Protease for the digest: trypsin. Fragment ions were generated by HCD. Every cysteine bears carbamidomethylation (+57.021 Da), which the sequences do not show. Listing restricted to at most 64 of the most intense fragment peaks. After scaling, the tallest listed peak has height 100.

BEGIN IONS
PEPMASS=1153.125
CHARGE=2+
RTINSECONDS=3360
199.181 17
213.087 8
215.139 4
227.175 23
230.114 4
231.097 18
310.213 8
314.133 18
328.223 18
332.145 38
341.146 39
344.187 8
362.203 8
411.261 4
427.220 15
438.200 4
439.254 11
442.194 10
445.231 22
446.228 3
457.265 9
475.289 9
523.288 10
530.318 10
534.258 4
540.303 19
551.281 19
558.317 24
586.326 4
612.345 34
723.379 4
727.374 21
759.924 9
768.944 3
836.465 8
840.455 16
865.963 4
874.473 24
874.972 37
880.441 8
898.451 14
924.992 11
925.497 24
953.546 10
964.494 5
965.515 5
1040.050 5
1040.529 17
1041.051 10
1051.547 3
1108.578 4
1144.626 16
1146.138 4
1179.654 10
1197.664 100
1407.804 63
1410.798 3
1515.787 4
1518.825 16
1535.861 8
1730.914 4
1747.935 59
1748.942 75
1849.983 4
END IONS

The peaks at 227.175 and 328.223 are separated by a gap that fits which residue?
They sit 101.048 apart, and that matches threonine (T) (residue mass 101.048).

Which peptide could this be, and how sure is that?
LITETPDQPIPFLIDHLQSK - 0.99

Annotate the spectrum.
* 1197.664 = y(10)
* 1748.942 = y(15) M+1
* 1407.804 = y(12)
* 1747.935 = y(15)
* 341.146 = internal PDQ
* 332.145 = internal TET
* 874.972 = y(15)++ M+1
* 612.345 = y(5)
* 558.317 = b(5)
* 874.473 = y(15)++
* 227.175 = b(2)
* 445.231 = internal ITET
* 727.374 = y(6)
* 551.281 = internal PDQPI
* 540.303 = b(5)-H2O
* 328.223 = b(3)
* 231.097 = internal TE
* 314.133 = internal TPD
* 199.181 = a(2)
* 1144.626 = parent-NH3++
* 840.455 = y(7)
* 1518.825 = y(13)-NH3
* 898.451 = b(8)
* 439.254 = b(4)-H2O
* 924.992 = y(16)++
* 530.318 = a(5)
* 442.194 = internal TPDQ
* 953.546 = y(8)
* 1179.654 = y(10)-H2O
* 457.265 = b(4)
* 475.289 = y(4)
* 759.924 = y(13)-NH3++
* 362.203 = y(3)
* 344.187 = y(3)-H2O
* 880.441 = b(8)-H2O
* 310.213 = b(3)-H2O
* 213.087 = internal PD
* 1535.861 = y(13)
* 1040.050 = y(18)++
* 1730.914 = y(15)-NH3
* 215.139 = internal IT
* 586.326 = internal PFLID
* 438.200 = internal PDQP
* 865.963 = y(15)-NH3++
* 1108.578 = b(10)
* 723.379 = internal PFLIDH